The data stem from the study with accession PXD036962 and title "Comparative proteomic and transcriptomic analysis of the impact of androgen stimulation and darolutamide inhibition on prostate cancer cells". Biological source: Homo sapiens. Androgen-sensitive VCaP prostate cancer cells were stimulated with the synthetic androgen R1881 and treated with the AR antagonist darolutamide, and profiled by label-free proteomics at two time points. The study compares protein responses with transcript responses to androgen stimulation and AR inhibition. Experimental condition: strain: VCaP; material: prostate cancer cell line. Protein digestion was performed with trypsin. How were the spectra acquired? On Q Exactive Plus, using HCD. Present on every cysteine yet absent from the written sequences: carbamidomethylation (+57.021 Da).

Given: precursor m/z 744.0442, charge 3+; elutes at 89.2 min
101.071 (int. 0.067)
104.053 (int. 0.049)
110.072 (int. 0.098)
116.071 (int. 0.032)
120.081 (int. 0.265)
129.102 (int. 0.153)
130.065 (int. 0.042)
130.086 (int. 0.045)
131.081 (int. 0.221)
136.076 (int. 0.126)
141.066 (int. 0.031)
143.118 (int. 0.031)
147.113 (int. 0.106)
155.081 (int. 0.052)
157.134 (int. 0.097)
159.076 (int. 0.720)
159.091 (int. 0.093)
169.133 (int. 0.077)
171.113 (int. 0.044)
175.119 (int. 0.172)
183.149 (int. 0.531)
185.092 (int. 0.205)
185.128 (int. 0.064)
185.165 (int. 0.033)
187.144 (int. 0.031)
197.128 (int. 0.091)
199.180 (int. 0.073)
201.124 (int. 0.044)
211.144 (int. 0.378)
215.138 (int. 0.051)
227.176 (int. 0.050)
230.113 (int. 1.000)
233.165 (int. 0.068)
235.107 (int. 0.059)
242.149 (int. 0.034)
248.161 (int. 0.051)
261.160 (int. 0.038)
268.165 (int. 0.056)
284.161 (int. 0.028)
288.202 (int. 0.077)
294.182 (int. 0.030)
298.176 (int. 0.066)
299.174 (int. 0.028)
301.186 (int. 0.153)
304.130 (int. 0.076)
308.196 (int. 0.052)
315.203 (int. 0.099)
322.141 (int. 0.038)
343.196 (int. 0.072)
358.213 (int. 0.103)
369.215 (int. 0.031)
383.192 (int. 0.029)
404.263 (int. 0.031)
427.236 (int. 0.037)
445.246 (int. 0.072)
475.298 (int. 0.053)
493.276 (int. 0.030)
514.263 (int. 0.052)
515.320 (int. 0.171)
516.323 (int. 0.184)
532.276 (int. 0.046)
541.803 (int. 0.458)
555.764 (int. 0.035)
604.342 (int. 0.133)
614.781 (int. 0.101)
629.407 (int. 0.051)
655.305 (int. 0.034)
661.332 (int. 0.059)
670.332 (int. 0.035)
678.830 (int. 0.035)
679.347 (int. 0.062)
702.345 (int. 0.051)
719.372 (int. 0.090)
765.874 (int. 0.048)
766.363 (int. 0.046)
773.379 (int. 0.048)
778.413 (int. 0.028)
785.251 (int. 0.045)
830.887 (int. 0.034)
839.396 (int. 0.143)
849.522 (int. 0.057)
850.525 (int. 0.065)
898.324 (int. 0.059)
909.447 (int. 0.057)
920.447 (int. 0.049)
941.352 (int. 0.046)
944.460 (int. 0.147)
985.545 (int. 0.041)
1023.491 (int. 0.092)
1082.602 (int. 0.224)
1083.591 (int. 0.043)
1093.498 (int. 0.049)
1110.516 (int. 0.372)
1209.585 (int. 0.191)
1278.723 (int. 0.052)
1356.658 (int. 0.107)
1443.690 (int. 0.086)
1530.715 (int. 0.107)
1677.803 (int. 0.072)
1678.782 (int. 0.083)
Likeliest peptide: SAALPIFSSFVSNW[Trp->Kynurenin]DEATKR
Assignment confidence: 0.90
Formula: C100H152N26O32
Monoisotopic mass: 2229.1066 Da
Error: +1.9 ppm
Bonds covered: 16 of 19
From protein: Ribosomal L1 domain-containing protein 1 (RSL1D1, O76021)
Position in protein: 258-277
Organism: Homo sapiens
Precursor neutral mass: 2229.111 Da
Order taken from the database: S1-A2, P5-I6, T18-K19
Ion assignments: b3 = 230.113 | b2 = 159.076 | int(LP-CO) = 183.149 | int(LP) = 211.144 | y9 = 1110.516 | imm F = 120.081 | a2 = 131.081 | y10 = 1209.585 | y1 = 175.119 | int(ATK) = 301.186 | y16²⁺ = 944.460 | y14²⁺ = 839.396 | y5 = 604.342 | y11 = 1356.658 | y13 = 1530.715 | int(PIF) = 358.213 | a4 = 315.203 | int(AL-CO) = 157.134 | imm W = 159.091 | y8 = 1023.491 | y6 = 719.372 | y12 = 1443.690 | int(FSS-H2O) = 304.130 | int(PIFS) = 445.246 | y14 = 1677.803 | b4 = 343.196 | int(IF-CO) = 233.165 | int(AL) = 185.128 | int(PIFSSF) = 679.347 | int(FS) = 235.107 | y7 = 909.447 | y4 = 475.298 | y6-NH3 = 702.345 | y9-NH3 = 1093.498 | y13²⁺ = 765.874 | int(PIFSS) = 532.276 | int(FSS) = 322.141 | int(IF) = 261.160 | y11²⁺ = 678.830 | y9²⁺ = 555.764 | y14-NH3²⁺ = 830.887 | b2-H2O = 141.066 | y3 = 404.263